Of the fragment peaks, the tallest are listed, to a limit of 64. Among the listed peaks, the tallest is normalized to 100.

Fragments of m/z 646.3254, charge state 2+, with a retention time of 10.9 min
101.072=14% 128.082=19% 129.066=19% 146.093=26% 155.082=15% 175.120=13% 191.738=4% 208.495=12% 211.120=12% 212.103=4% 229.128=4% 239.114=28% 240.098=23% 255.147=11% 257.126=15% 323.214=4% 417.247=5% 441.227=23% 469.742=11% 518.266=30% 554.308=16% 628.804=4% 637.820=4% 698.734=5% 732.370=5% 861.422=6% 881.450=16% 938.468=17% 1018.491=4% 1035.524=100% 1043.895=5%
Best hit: QQPGPSE(+14.02)HIER (probable, 85%)
Modified residues: methylation on E7
Calculated mass: 1290.6317 Da
Precursor error: +3.5 ppm
Explained intensity: 70%
Cleavages seen: 6 of 10
Protein match: Vasodilator-stimulated phosphoprotein (VASP, P50552)
Protein positions: 144-154
Neutral mass: 1290.636 Da
Ion assignments:
a1	101.072
internal-PG	155.082
y1	175.120
a2	229.128
b2-H2O	239.114
b2-NH3	240.098
b2	257.126
y3	417.247
y7++	441.227
y8++	469.742
y9++	518.266
y4	554.308
y7	881.450
y8	938.468
y9-NH3	1018.491
y9	1035.524

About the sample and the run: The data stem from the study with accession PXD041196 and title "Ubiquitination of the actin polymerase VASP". Taxon: Homo sapiens. Experimental condition: strain: HEK293; material: immunoprecipitated Myc-VASP gel band; genotype: overexpression of Myc-tagged human VASP; treatment: MG-132; dose: 10 µM; time: 1 h; extract: Myc immunoprecipitation. The digest was prepared with trypsin. For these measurements the instrument was Q Exactive HF and fragmentation was done by HCD.